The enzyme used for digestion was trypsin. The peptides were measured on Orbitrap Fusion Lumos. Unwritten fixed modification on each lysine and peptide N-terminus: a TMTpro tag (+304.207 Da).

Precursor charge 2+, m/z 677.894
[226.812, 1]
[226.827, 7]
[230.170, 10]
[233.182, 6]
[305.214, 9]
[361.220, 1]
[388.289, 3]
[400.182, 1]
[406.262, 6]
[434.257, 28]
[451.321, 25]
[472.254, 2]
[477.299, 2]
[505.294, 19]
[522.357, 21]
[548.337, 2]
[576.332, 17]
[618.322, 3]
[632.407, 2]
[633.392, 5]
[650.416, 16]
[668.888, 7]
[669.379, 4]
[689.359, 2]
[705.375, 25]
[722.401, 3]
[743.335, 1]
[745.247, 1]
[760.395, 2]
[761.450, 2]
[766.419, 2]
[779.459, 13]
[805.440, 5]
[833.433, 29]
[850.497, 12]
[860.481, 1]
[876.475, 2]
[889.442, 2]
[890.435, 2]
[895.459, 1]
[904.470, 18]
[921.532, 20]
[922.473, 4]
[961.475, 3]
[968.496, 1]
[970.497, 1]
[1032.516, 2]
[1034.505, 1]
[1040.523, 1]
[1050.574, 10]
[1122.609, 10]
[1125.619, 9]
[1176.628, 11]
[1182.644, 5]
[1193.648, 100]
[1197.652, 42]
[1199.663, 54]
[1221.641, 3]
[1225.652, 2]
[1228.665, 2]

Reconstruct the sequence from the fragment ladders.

The precursor appears at m/z 677.894 with charge 2+; its neutral mass is 1353.773 Da.

In the y series, reading runs from the C-terminus and begins at water plus a proton (19.018):
y1 451.321: +432.303 = K(+304.21)
y2 522.357: +71.036 = A
y3 650.416: +128.059 = Q
y4 779.459: +129.043 = E
y5 850.497: +71.038 = A
y6 921.532: +71.035 = A
Last y -> MH+ (whole peptide): 433.25 = E with the terminal +304.21

Reading the b ions from the N-terminus, with a proton (1.007) as the start:
b1 434.257: +433.250 = E with the terminal +304.21
b2 505.294: +71.037 = A
b3 576.332: +71.038 = A
b4 705.375: +129.043 = E
b5 833.433: +128.058 = Q
b6 904.470: +71.037 = A
Last b ion to whole peptide (MH+, less water): 432.30 = K(+304.21)

Answer: the peptide is EAAEQAK, with calculated mass 1353.775 Da.

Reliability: 0.99
Peak identities: 305.21 tag ion; 400.18 int. AAEQ; 406.26 a1; 434.26 b1; 451.32 y1; 477.30 a2; 505.29 b2; 522.36 y2; 548.34 a3; 576.33 b3; 632.41 y3-H2O; 633.39 y3-NH3; 650.42 y3; 668.89 precursor-H2O++; 669.38 precursor-NH3++; 705.38 b4; 761.45 y4-H2O; 779.46 y4; 805.44 a5; 833.43 b5; 850.50 y5; 876.48 a6; 904.47 b6; 921.53 y6